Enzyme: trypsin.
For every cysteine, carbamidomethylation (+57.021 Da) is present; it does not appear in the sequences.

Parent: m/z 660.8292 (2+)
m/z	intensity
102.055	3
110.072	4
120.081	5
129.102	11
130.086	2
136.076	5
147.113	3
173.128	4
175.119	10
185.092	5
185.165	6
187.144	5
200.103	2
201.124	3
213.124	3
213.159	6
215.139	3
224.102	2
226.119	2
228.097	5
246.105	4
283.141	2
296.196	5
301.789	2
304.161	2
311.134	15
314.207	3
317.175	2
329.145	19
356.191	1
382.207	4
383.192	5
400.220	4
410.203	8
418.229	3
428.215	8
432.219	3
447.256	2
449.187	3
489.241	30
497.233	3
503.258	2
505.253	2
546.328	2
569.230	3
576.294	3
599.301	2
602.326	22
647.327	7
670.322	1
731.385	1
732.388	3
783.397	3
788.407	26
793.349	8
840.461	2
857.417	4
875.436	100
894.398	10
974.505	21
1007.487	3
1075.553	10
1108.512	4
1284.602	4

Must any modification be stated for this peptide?
No modifications to list.

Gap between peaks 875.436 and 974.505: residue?
A gap of 99.069 fits valine (V), residue mass 99.068.

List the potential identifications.
SGTTVSWLGQER (99%)

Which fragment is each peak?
{"102.055": "imm. E", "173.128": "int. TV-CO", "175.119": "y1", "201.124": "int. TV", "228.097": "b3-H2O", "246.105": "b3", "304.161": "y2", "329.145": "b4-H2O", "428.215": "b5-H2O", "432.219": "y3", "489.241": "y4", "602.326": "y5", "788.407": "y6", "875.436": "y7", "974.505": "y8", "1075.553": "y9"}

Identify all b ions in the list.
b3.

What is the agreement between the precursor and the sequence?
The error is -2.4 ppm, given a calculated m/z of 660.8308.